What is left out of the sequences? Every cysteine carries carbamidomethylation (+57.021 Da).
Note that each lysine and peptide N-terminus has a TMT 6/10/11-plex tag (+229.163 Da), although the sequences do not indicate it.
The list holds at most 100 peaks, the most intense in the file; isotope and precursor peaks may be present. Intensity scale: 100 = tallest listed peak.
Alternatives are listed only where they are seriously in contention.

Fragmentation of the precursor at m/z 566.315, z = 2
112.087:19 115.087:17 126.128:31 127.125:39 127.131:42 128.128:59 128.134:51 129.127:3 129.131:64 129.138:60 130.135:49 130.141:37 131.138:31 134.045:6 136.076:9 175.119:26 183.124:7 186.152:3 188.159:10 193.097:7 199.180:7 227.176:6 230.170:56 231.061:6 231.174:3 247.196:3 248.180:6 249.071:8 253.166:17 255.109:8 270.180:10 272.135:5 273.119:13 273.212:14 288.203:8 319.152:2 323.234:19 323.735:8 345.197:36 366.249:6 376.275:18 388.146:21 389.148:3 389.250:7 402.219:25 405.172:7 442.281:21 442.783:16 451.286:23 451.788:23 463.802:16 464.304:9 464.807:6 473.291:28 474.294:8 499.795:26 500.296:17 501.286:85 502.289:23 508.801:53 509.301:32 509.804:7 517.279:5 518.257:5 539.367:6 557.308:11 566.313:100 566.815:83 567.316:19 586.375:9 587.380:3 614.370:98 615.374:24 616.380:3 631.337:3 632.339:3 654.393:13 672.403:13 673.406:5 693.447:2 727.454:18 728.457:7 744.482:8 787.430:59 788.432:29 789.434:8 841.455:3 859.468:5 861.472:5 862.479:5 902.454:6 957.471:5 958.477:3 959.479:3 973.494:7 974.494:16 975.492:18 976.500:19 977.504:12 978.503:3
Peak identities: y1 +D = 134.045 | y2 +D = 249.071 | y3 +R = 405.172 | y4 +L = 518.257 | y5 +L = 631.337 | y7 +GV = 787.430 | b1 +D = 345.197 | b2 +G = 402.219 | b3 +V = 501.286 | b4 +L = 614.370 | b5 +L = 727.454 | b6 2+ +R = 442.281 | b7 2+ +D = 499.795 | y2-H2O = 231.061 | y3-NH3 = 388.146 | a3 = 473.291 | a4 = 586.375 | p-H2O 2+ = 557.308 | p 2+ = 566.313 | LL-CO internal = 199.180 | LL internal = 227.176 | GVL internal = 270.180 | RD internal = 272.135 | imm R-NH3 = 112.087 | cleaved tag = 230.170 | tag reporter = 126.128 | tag reporter = 127.125 | tag reporter = 127.131 | tag reporter = 128.128 | tag reporter = 128.134 | tag reporter = 129.127 | tag reporter = 129.131 | tag reporter = 129.138 | tag reporter = 130.135 | tag reporter = 130.141 | tag reporter = 131.138 | cleaved tag isotope = 231.174 | y3-NH3 isotope = 389.148 | b6 2+ isotope = 442.783 | a3 isotope = 474.294 | b7 2+ isotope = 500.296 | b3 isotope = 502.289 | p 2+ isotope = 566.815 | p 2+ 2nd isotope = 567.316 | a4 isotope = 587.380 | b4 isotope = 615.374 | b4 2nd isotope = 616.380 | y5 isotope = 632.339 | b5 isotope = 728.457 | y7 isotope = 788.432 | y7 2nd isotope = 789.434
Likeliest peptide: DGVLLRDD
Match probability: 99%
Modifications: only the fixed ones; Share of listed intensity explained: 72%; Bond coverage: 7 of 7; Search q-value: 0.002; Protein: Titin (Ttn, A2ASS6); Taxon: Mus musculus; Specificity: one end was not made by the enzyme; Stretches of unproven order: none

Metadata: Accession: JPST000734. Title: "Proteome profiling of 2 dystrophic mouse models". Organism(s): Mus musculus. Peptides were generated by digestion with trypsin. Spectra from Q Exactive, fragmentation method HCD.